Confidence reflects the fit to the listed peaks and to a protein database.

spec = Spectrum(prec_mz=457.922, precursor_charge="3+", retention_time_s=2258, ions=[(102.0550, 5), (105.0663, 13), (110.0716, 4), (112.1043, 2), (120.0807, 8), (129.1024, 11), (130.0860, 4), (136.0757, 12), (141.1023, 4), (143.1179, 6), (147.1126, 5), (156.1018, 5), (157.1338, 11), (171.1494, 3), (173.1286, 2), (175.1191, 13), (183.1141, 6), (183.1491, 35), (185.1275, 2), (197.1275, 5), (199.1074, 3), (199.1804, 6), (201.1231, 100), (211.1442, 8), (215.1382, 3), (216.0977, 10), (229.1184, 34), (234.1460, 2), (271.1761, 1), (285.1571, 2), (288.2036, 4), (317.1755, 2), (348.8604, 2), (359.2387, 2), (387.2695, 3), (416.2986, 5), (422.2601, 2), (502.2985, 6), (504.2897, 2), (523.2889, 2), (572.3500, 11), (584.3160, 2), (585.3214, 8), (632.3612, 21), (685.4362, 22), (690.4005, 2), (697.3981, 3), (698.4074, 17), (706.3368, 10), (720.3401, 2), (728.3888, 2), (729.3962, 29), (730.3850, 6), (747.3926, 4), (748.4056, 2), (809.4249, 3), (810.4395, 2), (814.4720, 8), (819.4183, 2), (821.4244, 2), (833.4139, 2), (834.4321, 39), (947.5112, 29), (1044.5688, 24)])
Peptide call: DIVPLSDSEIRK 99%
Elemental formula: C59H102N16O21
Monoisotopic mass: 1370.7405 Da
Share of listed intensity explained: 56%
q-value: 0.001
Residues the ladder does not order: D1-I2, D7-E9, I10-R11
Matched peaks: 147.1126 = y1, 416.2986 = y3, 747.3926 = y6, 834.4321 = y7, 947.5112 = y8, 1044.5688 = y9, 348.8604 = y9+++, 229.1184 = b2, 129.1024 = y1-H2O, 130.0860 = y1-NH3, 729.3962 = y6-H2O, 201.1231 = a2, 183.1491 = int PL-CO, 197.1275 = int VP, 211.1442 = int PL, 102.0550 = imm. E
Likely co-fragmented peptide: VEINVAIR [z=2] - 175.1191 = y1, 288.2036 = y2, 359.2387 = y3, 572.3500 = y5, 685.4362 = y6, 814.4720 = y7

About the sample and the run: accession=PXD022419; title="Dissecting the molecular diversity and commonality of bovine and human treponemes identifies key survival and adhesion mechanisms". Sample conditions: organism: Treponema pedis; material: cell pellet. Digest: trypsin. The mass spectrometer was Q Exactive.